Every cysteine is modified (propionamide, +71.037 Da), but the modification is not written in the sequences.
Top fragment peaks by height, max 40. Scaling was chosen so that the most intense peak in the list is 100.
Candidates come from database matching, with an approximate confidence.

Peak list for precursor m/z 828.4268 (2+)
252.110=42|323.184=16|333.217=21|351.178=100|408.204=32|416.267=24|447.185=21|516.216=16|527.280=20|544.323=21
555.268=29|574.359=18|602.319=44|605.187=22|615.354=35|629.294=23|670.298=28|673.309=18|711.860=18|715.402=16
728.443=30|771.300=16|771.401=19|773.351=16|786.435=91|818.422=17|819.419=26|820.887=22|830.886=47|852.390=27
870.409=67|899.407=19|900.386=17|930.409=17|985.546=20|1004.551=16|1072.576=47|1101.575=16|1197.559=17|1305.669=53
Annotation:
m/z 252.110: b3
m/z 323.184: a4
m/z 333.217: y3
m/z 351.178: b4
m/z 408.204: b5
m/z 555.268: b6
m/z 574.359: y5
m/z 670.298: b7
m/z 711.860: b14 2+
m/z 771.401: y14 2+
m/z 786.435: y7
m/z 819.419: precursor-H2O 2+
m/z 852.390: b9-H2O
m/z 870.409: b9
m/z 1101.575: y10
m/z 1305.669: y12
Peptide: GGHVGFDSLPDQLVSK
Match confidence: firm, 99%
Theoretical neutral mass: 1654.8315 Da
Protein match: Septin-8 (SEPTIN8, Q92599)
Position in protein: 22-37
Order not fixed by the main ion series: S8-L9, P10-D11, Q12-L13, S15-K16

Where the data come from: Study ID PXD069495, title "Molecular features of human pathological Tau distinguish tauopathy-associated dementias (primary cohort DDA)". Organism: Homo sapiens. Sample details: material: cerebral cortex; clinical group: chronic traumatic encephalopathy; extract: sarkosyl-insoluble fraction. The proteins underwent trypsin digestion. The instrument used was timsTOF Pro.